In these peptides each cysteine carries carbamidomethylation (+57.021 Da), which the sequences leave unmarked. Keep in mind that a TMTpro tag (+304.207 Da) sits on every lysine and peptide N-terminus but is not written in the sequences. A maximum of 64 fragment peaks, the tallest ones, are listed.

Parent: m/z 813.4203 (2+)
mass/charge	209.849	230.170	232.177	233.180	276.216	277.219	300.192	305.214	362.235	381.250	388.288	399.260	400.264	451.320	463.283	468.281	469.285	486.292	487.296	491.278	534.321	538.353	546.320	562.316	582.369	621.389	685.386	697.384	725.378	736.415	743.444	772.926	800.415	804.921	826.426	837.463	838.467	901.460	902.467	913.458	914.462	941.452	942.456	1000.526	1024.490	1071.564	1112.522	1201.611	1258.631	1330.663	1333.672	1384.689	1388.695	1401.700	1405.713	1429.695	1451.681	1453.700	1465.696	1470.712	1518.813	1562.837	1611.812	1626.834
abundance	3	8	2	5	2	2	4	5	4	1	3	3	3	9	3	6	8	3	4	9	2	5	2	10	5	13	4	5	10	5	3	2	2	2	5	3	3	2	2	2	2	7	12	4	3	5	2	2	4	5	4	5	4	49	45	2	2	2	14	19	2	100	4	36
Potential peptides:
- GEAYTDM[Oxidation]SK, probable
Formula: C57[13C]14H114N12[15N]4O24S; Mass error: -0.2 ppm; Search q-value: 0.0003; Protein: Vacuolar protein sorting-associated protein 13C (VPS13C, A0A9F5N3C1); Protein positions: 667-675; Taxon: Python bivittatus; Precursor neutral mass: 1624.826 Da
Peak identities:
m/z 451.320: y1
m/z 538.353: y2
m/z 685.386: y3
m/z 800.415: y4
m/z 901.460: y5
m/z 362.235: b1
m/z 491.278: b2
m/z 562.316: b3
m/z 725.378: b4
m/z 826.426: b5
m/z 941.452: b6
m/z 621.389: y3-CH4SO
m/z 736.415: y4-CH4SO
m/z 837.463: y5-CH4SO
m/z 1000.526: y6-CH4SO
m/z 1071.564: y7-CH4SO
m/z 1024.490: b7-CH4SO
m/z 463.283: a2
m/z 534.321: a3
m/z 697.384: a4
m/z 913.458: a6
m/z 305.214: intact tag
m/z 838.467: y5-CH4SO iso1
m/z 902.467: y5 iso1

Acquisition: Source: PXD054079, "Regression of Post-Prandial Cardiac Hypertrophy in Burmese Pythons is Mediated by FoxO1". The sample under study is from Python bivittatus. Experimental condition: material: heart ventricle tissue; mixed: pooled feeding timepoints (TMT multiplex). Digest: trypsin. Instrument for these spectra: Q Exactive HF-X. These are deconvoluted peaks, so an ion of higher charge, the precursor included, can appear at its 1+ m/z.